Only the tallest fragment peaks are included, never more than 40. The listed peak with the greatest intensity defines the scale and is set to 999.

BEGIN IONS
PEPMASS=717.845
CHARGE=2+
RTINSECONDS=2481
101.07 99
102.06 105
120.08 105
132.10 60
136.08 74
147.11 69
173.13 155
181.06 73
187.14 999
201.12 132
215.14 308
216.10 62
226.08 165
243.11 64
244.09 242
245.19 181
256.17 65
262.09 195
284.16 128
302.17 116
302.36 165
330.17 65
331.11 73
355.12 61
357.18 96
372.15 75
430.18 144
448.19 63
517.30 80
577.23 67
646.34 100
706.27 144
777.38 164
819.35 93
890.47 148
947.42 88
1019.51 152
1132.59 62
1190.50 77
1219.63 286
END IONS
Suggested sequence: NM(ox)SVEELQNELL, 99%
PTMs: oxidation on M2; Theoretical neutral mass: 1433.6708 Da; Share of listed intensity explained: 28%; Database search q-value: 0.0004; Protein's organism: Legionella pneumophila; Peptide ends: one end was not made by the enzyme
Assigned peaks: imm(Q) (101.07) | imm(E) (102.06) | y1 (132.10) | y2 (245.19) | b2 (262.09) | b3-H2O (331.11) | int. NEL (357.18) | int. QNE (372.15) | b4-H2O (430.18) | b4 (448.19) | b5 (577.23) | b6 (706.27) | b7 (819.35) | b8 (947.42) | b10 (1190.50)

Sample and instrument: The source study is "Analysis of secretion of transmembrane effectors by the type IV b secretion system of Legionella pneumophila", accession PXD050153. Sample organism: Legionella pneumophila. Digestion enzyme: trypsin. MS/MS on Q Exactive, fragmentation by HCD.